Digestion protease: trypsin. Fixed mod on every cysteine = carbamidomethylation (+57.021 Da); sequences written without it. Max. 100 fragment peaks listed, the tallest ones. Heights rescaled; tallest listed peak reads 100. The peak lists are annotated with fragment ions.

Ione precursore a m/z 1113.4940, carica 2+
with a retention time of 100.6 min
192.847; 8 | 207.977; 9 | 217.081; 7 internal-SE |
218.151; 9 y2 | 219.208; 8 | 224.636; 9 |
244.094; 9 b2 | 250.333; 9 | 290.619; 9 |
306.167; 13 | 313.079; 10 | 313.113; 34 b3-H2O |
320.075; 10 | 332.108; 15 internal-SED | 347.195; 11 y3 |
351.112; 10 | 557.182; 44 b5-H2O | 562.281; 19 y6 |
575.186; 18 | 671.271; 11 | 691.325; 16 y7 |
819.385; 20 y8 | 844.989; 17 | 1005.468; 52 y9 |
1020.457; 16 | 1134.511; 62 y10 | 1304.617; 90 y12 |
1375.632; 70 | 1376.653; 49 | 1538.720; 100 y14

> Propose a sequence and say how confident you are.
  ENSEDIYAGIEWQEGSAEAK | 99%

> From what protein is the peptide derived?
Isocitrate dehydrogenase [NADP] (icd, P56063, Helicobacter pylori), residues 163 to 182.